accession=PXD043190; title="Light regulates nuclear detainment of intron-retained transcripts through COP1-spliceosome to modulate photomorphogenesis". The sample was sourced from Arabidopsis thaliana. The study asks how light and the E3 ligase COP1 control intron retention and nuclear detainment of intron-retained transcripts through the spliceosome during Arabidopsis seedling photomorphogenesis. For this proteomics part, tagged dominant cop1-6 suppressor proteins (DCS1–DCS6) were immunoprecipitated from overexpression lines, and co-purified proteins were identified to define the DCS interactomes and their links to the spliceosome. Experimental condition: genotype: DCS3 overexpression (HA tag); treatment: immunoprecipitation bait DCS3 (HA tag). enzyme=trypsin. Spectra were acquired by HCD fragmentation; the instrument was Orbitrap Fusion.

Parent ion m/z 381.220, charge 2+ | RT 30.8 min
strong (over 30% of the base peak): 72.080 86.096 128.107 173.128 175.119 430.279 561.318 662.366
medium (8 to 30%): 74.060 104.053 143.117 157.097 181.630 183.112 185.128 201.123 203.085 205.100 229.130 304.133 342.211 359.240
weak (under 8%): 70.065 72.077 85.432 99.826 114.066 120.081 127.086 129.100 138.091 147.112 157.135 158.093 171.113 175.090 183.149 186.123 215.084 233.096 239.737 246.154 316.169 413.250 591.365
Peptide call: VTMAIAR
ID confidence: 99%
Modified residues: none
Calculated mass: 760.4265 Da
Intensity explained: 80%
Measured neutral mass: 760.425 Da
Peak labels: immonium V = 72.08; y5 = 561.32; y4 = 430.28; y6 = 662.37; a2 = 173.13; y1 = 175.12; immonium L/I = 86.10; y2-NH3 = 229.13; immonium M = 104.05; y3 = 359.24; b2 = 201.12; internal-MA = 203.09; internal-TM-CO = 205.10; internal-TMA = 304.13; b2-H2O = 183.11; internal-AI = 185.13; immonium T = 74.06; y3-NH3 = 342.21; y2 = 246.15; internal-MAI = 316.17; y1-NH3 = 158.09; internal-TM = 233.10; internal-MA-CO = 175.09; y4-NH3 = 413.25; internal-AI-CO = 157.14; internal-TM-H2O = 215.08